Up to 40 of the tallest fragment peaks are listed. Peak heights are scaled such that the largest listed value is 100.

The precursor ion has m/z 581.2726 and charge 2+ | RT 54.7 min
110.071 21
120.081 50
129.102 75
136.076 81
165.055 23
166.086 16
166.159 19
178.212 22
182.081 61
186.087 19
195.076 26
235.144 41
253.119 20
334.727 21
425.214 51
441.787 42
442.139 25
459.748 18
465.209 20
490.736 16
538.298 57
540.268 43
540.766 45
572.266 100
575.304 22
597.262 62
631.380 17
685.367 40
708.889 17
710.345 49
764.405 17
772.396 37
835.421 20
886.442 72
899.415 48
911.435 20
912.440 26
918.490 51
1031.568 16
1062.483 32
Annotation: 120.081 imm F | 136.076 imm Y | 182.081 y1 | 425.214 y3 | 490.736 b8^2+ | 538.298 y4 | 572.266 p-H2O^2+ | 685.367 y5 | 772.396 y6 | 886.442 y7
Candidate: QM[+15.9949]NSFLSRY (99%)
Mods: oxidation on M2; Molecular formula: C50H76N14O16S; Theoretical neutral mass: 1160.5284 Da; Precursor mass error: +1.9 ppm; Intensity explained: 39%; Bond coverage: 6 of 8; Protein match: Exocyst complex component 3 (EXOC3, O60645); Location: 457-465; Protein's organism: Homo sapiens; Precursor neutral mass: 1160.531 Da

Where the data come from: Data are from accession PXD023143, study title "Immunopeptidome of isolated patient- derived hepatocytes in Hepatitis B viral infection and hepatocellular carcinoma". The sample originates from Homo sapiens. Sample conditions: extract: HLA-I bound peptides (immunoprecipitation). Take into account that no protease digestion was applied to these peptides. Fragment spectra were generated by HCD and measured on Orbitrap Fusion Lumos.